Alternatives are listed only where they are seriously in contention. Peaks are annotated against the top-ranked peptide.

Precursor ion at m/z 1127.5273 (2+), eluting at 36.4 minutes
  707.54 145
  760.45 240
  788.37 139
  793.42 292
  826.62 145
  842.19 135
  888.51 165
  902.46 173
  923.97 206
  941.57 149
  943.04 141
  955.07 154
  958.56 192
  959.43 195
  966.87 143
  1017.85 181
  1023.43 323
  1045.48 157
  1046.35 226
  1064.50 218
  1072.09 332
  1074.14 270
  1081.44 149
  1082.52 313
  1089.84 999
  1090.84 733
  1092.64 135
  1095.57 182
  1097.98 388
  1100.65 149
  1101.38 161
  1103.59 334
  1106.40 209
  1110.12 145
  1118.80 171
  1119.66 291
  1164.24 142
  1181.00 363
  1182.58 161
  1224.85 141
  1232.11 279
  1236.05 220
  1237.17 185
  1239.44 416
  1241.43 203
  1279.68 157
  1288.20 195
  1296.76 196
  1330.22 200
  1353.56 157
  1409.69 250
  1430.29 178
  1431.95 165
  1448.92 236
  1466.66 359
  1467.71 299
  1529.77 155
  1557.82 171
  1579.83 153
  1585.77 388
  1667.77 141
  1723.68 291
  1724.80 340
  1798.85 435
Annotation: y10 958.56; y11 1045.48; y15 1409.69; y16 1466.66; y17 1579.83; y19 1723.68; b8 788.37; b10 902.46; b11 959.43; b14 1296.76; b15 1353.56; b17 1557.82; b11-H2O 941.57; b14-NH3 1279.68; a8 760.45; prec-H2O++ 1118.80; y16 iso1 1467.71; y19 iso1 1724.80
Best candidate: VSSTRGSLGGGYSSGGFSGGSFSR (prob. 90%)
Modifications: none
Molecular formula: C94H144N30O35
Monoisotopic mass: 2253.0410 Da
Precursor error: -0.4 ppm
Share of listed intensity explained: 25%
Species: Mus musculus
Measured neutral mass: 2253.040 Da
Stretches of unproven order: V1-R5, G6-S7, Y12-S13, G16-F17, S18-R24

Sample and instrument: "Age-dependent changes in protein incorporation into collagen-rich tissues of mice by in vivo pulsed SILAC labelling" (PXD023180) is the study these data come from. Source species: Mus musculus. Sample details: treatment: pulsed SILAC heavy lysine diet. The protease here was trypsin. Spectra were acquired by CID fragmentation. Fragments were measured at unit resolution, so match them within 0.5 m/z.